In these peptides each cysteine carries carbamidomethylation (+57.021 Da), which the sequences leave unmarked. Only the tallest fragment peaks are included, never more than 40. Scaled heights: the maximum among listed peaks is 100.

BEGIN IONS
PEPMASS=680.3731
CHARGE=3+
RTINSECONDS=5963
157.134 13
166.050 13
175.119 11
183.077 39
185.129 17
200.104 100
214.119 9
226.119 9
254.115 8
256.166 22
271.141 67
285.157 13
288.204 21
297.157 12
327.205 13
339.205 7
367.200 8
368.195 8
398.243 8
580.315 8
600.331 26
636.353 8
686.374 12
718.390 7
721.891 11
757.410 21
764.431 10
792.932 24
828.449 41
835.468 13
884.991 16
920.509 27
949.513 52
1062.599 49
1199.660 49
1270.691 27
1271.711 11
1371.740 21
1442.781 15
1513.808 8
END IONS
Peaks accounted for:
m/z 175.119: y(1) +R
m/z 288.204: y(2) +L
m/z 580.315: y(4) +YE
m/z 764.431: y(6) +AL
m/z 835.468: y(7) +A
m/z 949.513: y(8) +N
m/z 1062.599: y(9) +L
m/z 1199.660: y(10) +H
m/z 600.331: y(10)^2
m/z 1270.691: y(11) +A
m/z 1371.740: y(12) +T
m/z 686.374: y(12)^2
m/z 1442.781: y(13) +A
m/z 721.891: y(13)^2
m/z 1513.808: y(14) +A
m/z 757.410: y(14)^2
m/z 792.932: y(15)^2 +A
m/z 828.449: y(16)^2 +A
m/z 884.991: y(17)^2 +L
m/z 920.509: y(18)^2 +A
m/z 200.104: b(2) +AQ
m/z 271.141: b(3) +A
m/z 183.077: b(2)-17
m/z 254.115: b(3)-17
m/z 367.200: b(4)-17
m/z 157.134: int(AL-28)
m/z 185.129: int(AL)
m/z 214.119: int(AAA)
m/z 256.166: int(ALA)
m/z 285.157: int(AAAA)
m/z 327.205: int(ALAA)
Top candidate: AQALAAAATAHLNAALYELR (99%)
Elemental formula: C90H147N27O27
Calculated mass: 2038.0960 Da
Precursor error: +0.7 ppm
Share of listed intensity explained: 90%
Observed mass: 2038.097 Da

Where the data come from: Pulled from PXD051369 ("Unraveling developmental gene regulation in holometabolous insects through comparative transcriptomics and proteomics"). The sample comes from Bombyx mori. Sample details: material: whole animal; time: pupa, day 3 post-pupation; stage: pupa. The proteins had been digested by trypsin. Instrument used: Orbitrap Exploris 480. Fragmentation used: HCD.